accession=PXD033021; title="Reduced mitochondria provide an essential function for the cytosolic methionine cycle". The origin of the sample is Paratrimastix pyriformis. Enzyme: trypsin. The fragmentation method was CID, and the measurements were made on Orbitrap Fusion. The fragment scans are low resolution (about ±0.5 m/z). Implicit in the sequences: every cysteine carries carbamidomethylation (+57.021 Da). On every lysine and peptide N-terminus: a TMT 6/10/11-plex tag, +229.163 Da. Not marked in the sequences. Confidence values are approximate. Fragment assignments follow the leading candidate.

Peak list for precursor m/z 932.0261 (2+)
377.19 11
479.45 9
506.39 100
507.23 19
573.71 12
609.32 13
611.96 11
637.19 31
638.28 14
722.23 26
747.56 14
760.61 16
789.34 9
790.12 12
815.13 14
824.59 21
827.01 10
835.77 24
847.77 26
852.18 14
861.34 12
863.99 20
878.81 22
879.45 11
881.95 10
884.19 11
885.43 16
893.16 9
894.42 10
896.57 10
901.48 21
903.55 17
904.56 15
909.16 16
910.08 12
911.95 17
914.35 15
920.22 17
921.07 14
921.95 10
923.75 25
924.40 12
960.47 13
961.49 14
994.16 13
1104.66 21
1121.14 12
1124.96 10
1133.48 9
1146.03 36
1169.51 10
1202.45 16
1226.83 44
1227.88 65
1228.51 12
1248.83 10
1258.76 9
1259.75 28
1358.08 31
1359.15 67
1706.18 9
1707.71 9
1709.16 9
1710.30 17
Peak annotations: 377.19 b_1, 506.39 y_4 or b_2, 609.32 a_3, 637.19 b_3, 638.28 b_3 M+1, 789.34 y_7, 847.77 b_5, 903.55 y_8, 960.47 b_6, 1226.83 y_11, 1258.76 b_9, 1358.08 y_12 or b_10
First choice: FEMPLLNALVPAYR
Conf.: 0.99
Not ruled out: none
Modifications: only the fixed ones
Formula: C85[13C]4H140N19[15N]O21S
Calculated monoisotopic mass: 1862.0327 Da
Precursor mass error: +2.6 ppm
Bonds covered: 6 of 13
From protein: Methylenetetrahydrofolate reductase 1 (PAPYR_5097, A0ABQ8UQQ9)
Residues: 322-335
Organism: Paratrimastix pyriformis
Precursor neutral mass: 1862.038 Da
Order not fixed by the main ion series: E2-M3, P4-L5, A8-L9, V10-R14